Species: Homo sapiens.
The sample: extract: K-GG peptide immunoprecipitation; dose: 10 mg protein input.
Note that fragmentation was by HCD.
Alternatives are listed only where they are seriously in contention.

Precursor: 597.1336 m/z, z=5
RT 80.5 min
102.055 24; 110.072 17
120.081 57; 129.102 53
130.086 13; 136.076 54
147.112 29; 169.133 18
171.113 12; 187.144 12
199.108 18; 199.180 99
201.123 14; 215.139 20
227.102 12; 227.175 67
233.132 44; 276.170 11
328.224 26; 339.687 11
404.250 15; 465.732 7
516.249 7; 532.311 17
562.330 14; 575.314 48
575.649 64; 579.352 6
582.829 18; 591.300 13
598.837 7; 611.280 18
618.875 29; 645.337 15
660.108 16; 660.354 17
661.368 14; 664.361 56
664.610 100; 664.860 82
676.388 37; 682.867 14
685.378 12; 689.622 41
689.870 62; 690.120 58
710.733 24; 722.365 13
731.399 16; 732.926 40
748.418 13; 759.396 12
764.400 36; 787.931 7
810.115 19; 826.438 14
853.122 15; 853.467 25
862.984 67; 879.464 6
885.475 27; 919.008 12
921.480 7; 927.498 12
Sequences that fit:
  ILTPEGEIFKEPYLDIHKLVQSGIKGG - 0.90
Modified residues: none; Chemical formula: C138H221N33O40; Mass error: +1.4 ppm; Protein match: Hedgehog-interacting protein (HHIP, Q96QV1); Residues: 253-279; Taxon: Homo sapiens
What each peak is:
a2 199.180
b2 227.175
y16^2 862.984
Imm-F 120.081
Imm-Y 136.076
y14^2 732.926
y13^2 676.388
y12^2 618.875
y24^3 885.475
b3 328.224
b8 853.467
Imm-E 102.055
y22^3 810.115
Imm-H 110.072
y23^3 853.122
y18^3 661.368
y11^2 562.330
b7-H2O 722.365
y17^2 927.498
b13^2 759.396
y17-NH3^2 919.008
b16-NH3^2 921.480